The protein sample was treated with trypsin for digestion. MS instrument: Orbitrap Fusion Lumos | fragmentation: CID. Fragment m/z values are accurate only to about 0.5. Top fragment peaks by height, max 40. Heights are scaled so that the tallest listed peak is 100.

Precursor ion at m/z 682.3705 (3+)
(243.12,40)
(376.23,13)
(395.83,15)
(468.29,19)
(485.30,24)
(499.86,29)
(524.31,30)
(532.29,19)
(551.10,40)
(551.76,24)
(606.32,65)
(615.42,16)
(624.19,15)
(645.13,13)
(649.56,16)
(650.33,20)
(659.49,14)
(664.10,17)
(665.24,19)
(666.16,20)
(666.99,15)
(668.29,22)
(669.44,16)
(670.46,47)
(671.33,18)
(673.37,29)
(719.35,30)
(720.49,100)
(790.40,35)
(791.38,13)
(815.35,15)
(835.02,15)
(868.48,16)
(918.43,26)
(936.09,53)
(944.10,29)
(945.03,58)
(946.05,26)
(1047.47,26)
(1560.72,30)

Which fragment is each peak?
243.12 -> y4(2+) | 395.83 -> b5(2+) | 468.29 -> y4-NH3 | 485.30 -> y4 | 499.86 -> y9(2+) | 524.31 -> b7(2+) | 606.32 -> b3 | 615.42 -> b9-H2O(2+) | 624.19 -> b9(2+) | 664.10 -> y12(2+) | 668.29 -> y6-NH3 | 719.35 -> b4 | 720.49 -> y13(2+) | 790.40 -> b5 | 791.38 -> b5 13C | 835.02 -> y15(2+) | 918.43 -> b6 | 936.09 -> b15(2+) | 1047.47 -> b7 | 1560.72 -> b12

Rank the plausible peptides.
(+229.16)-FNDLAQELSIAEPGRR - 0.99

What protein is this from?
Protein cramped-like (CRAMP1, Q96RY5), residues 1236 to 1251.

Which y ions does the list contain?
y4, y9, y12, y13 and y15.

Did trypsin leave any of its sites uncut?
After R15; 1 in total.

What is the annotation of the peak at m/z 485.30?
It is y4 at m/z 485.30: the last 4 residues (PGRR), charge 1+.